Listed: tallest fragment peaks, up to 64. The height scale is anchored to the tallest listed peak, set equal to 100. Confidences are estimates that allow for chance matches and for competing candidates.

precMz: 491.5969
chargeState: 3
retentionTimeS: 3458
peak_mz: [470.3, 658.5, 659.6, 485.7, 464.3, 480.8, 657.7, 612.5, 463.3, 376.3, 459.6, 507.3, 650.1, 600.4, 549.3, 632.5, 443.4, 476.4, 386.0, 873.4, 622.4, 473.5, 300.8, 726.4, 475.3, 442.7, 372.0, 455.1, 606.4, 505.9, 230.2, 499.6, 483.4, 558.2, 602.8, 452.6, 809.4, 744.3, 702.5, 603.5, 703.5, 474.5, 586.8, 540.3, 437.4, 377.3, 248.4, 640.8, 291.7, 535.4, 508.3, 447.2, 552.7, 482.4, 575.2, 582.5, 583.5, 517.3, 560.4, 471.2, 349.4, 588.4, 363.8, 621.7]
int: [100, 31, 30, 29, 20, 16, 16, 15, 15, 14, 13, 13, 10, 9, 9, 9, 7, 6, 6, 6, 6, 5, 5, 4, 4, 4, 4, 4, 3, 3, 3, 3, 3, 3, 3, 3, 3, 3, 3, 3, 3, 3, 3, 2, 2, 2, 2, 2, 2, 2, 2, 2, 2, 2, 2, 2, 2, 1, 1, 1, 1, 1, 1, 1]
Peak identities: 376.3 = y1 +K[TMT6plex], 463.3 = y2 +S, 600.4 = y3 +H, 726.4 = b3 +[TMT6plex]-FYW, 873.4 = b4 +M[Oxidation], 505.9 = b5++ +H, 485.7 = p-H2O+++
Putative peptide: [TMT6plex]-FYWM[Oxidation]HSK[TMT6plex] (secure, 99%)
Mods: a TMT 6/10/11-plex tag on the N-terminus, oxidation on M4 and a TMT 6/10/11-plex tag on K7 | Molecular formula: C65[13C]8H103N13[15N]2O15S | Error: +0.1 ppm | Intensity explained: 16% | Backbone bonds with an ion: 4 of 6

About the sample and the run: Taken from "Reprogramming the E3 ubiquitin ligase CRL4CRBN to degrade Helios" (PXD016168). The sample analysed here came from Homo sapiens. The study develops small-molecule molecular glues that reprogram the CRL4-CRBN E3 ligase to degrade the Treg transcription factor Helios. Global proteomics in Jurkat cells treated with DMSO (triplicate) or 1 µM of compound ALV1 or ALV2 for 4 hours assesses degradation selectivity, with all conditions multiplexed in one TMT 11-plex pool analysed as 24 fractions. Conditions of this sample: run type: fraction series; strain: Jurkat; material: cells; health: T-cell acute lymphoblastic leukemia cell line; time: 4 hours; tmt channels: vehicle (DMSO) x3, ALV1 1 µM, ALV2 1 µM; fraction: 6. Cleaved with trypsin. Setup: Orbitrap Fusion Lumos, CID. Low-resolution MS/MS; allow 0.5 m/z on fragment masses.